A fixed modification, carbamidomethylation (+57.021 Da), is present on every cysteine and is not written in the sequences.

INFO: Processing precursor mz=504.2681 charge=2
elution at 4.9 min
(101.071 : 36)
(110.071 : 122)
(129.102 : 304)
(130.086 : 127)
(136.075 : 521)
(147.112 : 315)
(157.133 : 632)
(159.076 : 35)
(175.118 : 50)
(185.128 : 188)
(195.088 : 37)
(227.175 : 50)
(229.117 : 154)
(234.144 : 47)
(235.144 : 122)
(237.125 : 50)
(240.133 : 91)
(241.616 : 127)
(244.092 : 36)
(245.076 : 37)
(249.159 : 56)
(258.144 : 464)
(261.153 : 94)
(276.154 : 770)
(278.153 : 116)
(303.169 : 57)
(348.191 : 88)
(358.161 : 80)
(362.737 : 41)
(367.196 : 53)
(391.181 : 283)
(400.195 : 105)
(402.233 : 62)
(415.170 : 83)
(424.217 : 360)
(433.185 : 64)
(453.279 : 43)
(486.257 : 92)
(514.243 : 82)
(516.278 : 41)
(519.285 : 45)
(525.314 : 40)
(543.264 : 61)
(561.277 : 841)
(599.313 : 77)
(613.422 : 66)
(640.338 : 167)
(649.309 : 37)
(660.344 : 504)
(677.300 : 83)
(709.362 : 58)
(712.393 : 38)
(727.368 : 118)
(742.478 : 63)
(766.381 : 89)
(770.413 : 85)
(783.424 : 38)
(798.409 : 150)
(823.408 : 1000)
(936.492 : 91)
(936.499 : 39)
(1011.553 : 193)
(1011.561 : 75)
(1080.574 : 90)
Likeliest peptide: ALYVHGGYK [99%]
Mods: none
Elemental formula: C48H70N12O12
Theoretical neutral mass: 1006.5236 Da
Intensity explained: 53%
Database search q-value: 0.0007
Observed mass: 1006.522 Da
Order not shown by the fragments: G7-Y8
Fragment ions: 147.11 is y1; 367.20 is y3; 424.22 is y4; 561.28 is y5; 660.34 is y6; 823.41 is y7; 936.49 is y8; 185.13 is b2; 348.19 is b3; 129.10 is y1-H2O; 130.09 is y1-NH3; 157.13 is a2; 195.09 is internal HG; 400.20 is internal YVH; 415.17 is internal HGGY; 110.07 is immonium H; 136.08 is immonium Y

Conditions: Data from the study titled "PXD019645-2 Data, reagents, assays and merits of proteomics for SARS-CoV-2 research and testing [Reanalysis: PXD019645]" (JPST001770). Protein digestion was performed with trypsin. MS/MS acquired on Orbitrap Fusion Lumos.